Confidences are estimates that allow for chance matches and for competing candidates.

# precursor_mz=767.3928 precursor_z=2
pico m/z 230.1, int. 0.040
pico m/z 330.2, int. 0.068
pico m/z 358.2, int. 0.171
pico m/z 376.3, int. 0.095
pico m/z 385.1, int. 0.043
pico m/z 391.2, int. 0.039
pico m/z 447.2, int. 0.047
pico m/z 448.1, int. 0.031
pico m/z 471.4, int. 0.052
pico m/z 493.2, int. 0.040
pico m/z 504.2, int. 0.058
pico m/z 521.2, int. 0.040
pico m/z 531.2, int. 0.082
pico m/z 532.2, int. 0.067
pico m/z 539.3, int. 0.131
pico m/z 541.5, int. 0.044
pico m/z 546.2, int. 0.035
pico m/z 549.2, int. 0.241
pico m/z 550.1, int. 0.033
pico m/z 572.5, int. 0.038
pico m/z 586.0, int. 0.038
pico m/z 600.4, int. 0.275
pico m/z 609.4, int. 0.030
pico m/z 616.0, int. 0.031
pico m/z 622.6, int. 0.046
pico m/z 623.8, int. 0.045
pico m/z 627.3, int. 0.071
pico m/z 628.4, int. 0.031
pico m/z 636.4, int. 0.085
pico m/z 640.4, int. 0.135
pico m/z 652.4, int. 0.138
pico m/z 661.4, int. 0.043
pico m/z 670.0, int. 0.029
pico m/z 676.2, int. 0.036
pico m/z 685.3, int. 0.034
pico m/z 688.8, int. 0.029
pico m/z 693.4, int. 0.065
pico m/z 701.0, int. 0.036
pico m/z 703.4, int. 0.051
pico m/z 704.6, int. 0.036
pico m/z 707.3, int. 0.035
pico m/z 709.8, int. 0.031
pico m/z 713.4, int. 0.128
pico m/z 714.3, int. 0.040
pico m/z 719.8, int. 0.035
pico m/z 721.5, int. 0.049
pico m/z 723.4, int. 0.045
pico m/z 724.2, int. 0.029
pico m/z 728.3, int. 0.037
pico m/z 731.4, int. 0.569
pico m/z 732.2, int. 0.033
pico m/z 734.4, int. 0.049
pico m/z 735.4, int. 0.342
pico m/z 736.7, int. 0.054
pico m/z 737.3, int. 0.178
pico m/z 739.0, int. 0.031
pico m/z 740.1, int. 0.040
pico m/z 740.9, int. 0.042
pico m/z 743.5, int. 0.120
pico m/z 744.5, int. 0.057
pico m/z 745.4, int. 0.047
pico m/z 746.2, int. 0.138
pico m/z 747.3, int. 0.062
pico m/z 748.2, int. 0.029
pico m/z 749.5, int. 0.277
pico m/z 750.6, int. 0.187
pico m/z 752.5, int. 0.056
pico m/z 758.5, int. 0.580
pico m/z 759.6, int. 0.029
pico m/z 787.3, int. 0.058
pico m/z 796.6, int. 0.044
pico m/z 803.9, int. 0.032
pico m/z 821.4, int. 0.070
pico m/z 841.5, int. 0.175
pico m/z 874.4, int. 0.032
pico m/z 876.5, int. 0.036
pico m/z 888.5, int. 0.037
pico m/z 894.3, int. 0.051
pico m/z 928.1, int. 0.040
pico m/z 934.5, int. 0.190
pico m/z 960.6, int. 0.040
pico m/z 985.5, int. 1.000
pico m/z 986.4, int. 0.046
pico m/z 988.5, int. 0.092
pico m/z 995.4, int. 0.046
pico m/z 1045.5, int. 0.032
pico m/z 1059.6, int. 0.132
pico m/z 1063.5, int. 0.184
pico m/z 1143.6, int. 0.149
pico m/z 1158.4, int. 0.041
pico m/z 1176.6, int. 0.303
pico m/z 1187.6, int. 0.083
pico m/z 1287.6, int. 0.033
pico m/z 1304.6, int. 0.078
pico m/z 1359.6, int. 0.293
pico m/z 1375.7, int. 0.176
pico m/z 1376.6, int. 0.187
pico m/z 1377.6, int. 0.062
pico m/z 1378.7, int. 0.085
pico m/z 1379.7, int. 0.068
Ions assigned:
y(1) +K(+229.16)	376.3
y(2) +Y	539.3
y(3) +T	640.4
y(5) +TF	888.5
y(6) +P	985.5
y(8) +GT	1143.6
y(9)²⁺ +Q	636.4
y(10)²⁺ +F	709.8
b(3) +DFQ	391.2
b(5) +GT	549.2
b(8) +PTF	894.3
b(9) +T	995.4
b(10) +Y	1158.4
y(1)-H2O	358.2
b(5)-H2O	531.2
parent-H2O²⁺	758.5
b(5) M+1	550.1
y(6) M+1	986.4
Top hit: DFQGTPTFTYK(+229.16) (0.99)
Mods: a TMT 6/10/11-plex tag on K11
Error: -0.2 ppm
Bond coverage: 8 of 10
Protein's organism: Homo sapiens
Neutral mass: 1532.771 Da

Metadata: Species: Homo sapiens. The sample: run type: fraction series; strain: Jurkat; material: cells; health: T-cell acute lymphoblastic leukemia cell line; time: 4 hours; tmt channels: vehicle (DMSO) x3, ALV1 1 µM, ALV2 1 µM; fraction: 6. Proteolysis: trypsin. The instrument was Orbitrap Fusion Lumos, and the fragmentation method was CID. MS2 resolution: low (0.5 m/z tolerance).